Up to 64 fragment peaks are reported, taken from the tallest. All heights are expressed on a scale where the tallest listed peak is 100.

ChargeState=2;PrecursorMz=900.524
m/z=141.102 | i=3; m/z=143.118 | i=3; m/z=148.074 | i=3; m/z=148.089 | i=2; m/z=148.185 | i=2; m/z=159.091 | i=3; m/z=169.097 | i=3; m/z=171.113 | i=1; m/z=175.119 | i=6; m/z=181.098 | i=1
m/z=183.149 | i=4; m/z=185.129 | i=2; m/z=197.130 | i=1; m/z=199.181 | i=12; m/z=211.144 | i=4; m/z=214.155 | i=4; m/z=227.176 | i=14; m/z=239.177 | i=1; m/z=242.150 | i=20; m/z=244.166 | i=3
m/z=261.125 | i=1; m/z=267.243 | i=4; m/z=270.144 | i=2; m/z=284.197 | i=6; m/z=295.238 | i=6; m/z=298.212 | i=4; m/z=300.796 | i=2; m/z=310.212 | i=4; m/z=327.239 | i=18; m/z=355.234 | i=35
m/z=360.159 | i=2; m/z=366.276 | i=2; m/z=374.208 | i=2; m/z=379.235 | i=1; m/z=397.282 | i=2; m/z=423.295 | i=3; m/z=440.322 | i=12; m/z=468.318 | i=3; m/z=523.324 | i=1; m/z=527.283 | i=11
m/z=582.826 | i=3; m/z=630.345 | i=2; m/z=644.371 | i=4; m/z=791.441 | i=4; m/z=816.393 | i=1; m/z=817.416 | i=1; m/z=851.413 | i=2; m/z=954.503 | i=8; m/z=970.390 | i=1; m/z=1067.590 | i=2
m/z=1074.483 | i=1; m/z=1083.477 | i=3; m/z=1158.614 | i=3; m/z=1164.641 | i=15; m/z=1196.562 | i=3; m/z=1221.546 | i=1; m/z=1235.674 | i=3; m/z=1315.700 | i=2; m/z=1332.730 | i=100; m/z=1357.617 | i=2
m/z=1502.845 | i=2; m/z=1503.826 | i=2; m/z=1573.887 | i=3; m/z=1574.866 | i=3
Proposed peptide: ILAGIPAPIYFGALIDR (confident)
Modifications: none
Elemental formula: C87H138N20O21
Explained intensity: 76%
Cleavages seen: 11 of 16
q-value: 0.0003
Protein: Solute carrier organic anion transporter family member 1A4 (Slco1a4, O35913)
Residues: 556-572
Neutral mass: 1799.033 Da
Order not shown by the fragments: G12-D16
Fragment annotation:
| m/z | ion |
|---|---|
| 1332.730 | y12+ |
| 355.234 | b4+ |
| 242.150 | internal LAG |
| 327.239 | a4+ |
| 1164.641 | y10+ |
| 227.176 | b2+ |
| 199.181 | a2+ |
| 440.322 | a5+ |
| 954.503 | y8+ |
| 175.119 | y1+ |
| 791.441 | y7+ |
| 183.149 | internal IP-CO |
| 644.371 | y6+ |
| 298.212 | b3+ |
| 211.144 | internal IP |
| 169.097 | internal PA |
| 468.318 | b5+ |
| 582.826 | y10++ |
| 1235.674 | y11+ |
| 143.118 | internal GI-CO |
| 141.102 | internal PA-CO |
| 1573.887 | y15+ |
| 1502.845 | y14+ |
| 374.208 | internal PIY |
| 185.129 | internal LA |
| 1315.700 | y12-NH3+ |
| 1067.590 | y9+ |
| 379.235 | internal IPAP |
| 171.113 | internal GI |

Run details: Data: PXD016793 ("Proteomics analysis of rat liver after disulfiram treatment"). Taxon: Rattus norvegicus. Sample conditions: strain: Sprague-Dawley; material: liver; treatment: disulfiram; dose: 100 mg/kg body weight; medium: standard diet; time: 12 weeks. The peptides result from digestion with trypsin. Mass spectrometer Q Exactive, fragmentation HCD.